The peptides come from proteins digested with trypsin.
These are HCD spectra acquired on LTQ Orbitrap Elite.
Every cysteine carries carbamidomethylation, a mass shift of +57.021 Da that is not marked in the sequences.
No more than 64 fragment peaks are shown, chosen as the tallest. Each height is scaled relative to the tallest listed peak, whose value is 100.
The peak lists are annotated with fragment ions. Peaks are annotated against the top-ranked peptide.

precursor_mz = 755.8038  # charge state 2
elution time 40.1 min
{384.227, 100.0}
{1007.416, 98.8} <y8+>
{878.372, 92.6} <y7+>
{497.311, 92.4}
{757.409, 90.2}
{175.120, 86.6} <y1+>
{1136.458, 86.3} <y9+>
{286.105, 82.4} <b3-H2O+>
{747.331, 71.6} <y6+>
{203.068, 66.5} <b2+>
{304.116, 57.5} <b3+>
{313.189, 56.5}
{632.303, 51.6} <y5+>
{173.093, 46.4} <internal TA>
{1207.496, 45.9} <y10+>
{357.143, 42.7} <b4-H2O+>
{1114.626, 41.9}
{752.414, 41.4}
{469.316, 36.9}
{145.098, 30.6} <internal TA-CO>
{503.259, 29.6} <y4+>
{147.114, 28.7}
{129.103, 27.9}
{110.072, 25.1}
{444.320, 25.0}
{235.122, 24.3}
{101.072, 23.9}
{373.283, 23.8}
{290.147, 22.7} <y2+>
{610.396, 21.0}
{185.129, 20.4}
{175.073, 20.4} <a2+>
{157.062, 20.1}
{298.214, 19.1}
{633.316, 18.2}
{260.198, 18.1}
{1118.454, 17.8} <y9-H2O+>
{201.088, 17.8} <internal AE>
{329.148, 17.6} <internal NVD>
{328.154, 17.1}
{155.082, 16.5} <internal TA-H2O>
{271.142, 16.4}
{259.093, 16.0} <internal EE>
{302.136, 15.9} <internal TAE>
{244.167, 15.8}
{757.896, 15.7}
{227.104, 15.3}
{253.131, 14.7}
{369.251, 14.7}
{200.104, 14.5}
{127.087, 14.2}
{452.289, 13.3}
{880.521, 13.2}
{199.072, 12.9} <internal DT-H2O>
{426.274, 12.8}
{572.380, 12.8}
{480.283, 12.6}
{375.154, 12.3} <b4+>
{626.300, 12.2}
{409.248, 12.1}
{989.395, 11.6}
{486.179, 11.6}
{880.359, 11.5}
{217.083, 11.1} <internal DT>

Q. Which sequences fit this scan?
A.
1. SDTAEEMDENVDR | very strong

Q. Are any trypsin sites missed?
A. Zero missed sites.

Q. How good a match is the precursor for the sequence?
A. Error +2.7 ppm vs. calculated m/z 755.8017.

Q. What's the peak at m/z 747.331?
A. m/z 747.331 represents y6+, namely the last 6 residues (DENVDR), charge 1+.